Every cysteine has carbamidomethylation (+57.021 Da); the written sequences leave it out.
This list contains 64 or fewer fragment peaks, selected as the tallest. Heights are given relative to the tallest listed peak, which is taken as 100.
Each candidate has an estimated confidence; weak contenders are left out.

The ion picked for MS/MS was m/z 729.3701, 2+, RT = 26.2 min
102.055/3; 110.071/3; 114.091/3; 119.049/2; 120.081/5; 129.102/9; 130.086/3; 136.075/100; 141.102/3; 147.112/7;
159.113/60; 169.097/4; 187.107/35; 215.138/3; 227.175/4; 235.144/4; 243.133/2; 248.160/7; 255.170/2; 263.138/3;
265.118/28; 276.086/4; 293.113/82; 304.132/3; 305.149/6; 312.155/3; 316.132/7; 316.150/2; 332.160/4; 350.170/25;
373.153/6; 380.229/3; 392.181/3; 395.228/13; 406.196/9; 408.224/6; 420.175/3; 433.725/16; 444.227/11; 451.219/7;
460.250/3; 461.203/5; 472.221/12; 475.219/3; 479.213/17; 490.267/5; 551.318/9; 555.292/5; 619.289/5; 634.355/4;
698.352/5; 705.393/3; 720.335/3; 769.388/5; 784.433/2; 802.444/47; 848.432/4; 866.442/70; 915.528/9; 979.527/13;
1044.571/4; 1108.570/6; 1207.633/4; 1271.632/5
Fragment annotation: y1 = 147.11, y2 = 248.16, y3 = 395.23, y5 = 551.32, y6 = 698.35, y7 = 769.39, y8 = 866.44, y8++ = 433.73, y9 = 979.53, y9++ = 490.27, y10 = 1108.57, y11 = 1271.63, b2 = 187.11, b3 = 350.17, b4 = 479.21, y1-H2O = 129.10, y1-NH3 = 130.09, y6-CH4SO = 634.36, y7-CH4SO = 705.39, y8-CH4SO = 802.44, y8-H2O = 848.43, y9-CH4SO = 915.53, y10-CH4SO = 1044.57, y11-CH4SO = 1207.63, b2-H2O = 169.10, b3-H2O = 332.16, b4-H2O = 461.20, a2 = 159.11, a4 = 451.22, internal EL-CO = 215.14, internal VY-CO = 235.14, internal EL = 243.13, internal VY = 263.14, internal YE-CO = 265.12, internal YE = 293.11, internal M[+15.9949]GV = 304.13, internal PAM[+15.9949] = 316.13, internal PAM[+15.9949]G = 373.15, internal VYE = 392.18, internal YEL = 406.20, internal PAM[+15.9949]GV = 472.22, internal PAM[+15.9949]GVF = 619.29, imm E = 102.06, imm F = 120.08, imm Y = 136.08
Top hit: SVYELPAM[+15.9949]GVFTK
Reliability: 0.99
PTMs: oxidation on M8
Bonds covered: 10 of 12
Protein: Putative creatinine amidohydrolase (Cst_c10320, L7VIX2)
Protein's organism: Thermoclostridium stercorarium
Neutral mass: 1456.726 Da
Order not fixed by the main ion series: S1-V2, G9-V10

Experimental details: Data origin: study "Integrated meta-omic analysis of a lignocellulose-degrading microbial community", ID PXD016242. Conditions of this sample: organism: SEM1b microbial consortium (Ruminiclostridium thermocellum, Coprothermobacter proteolyticus, Methanothermobacter thermautotrophicus and others); material: cells from culture; medium: spruce cellulose medium; time: 18 h. Digestion of the proteins employed trypsin. Note that the data were acquired on Q Exactive with HCD fragmentation.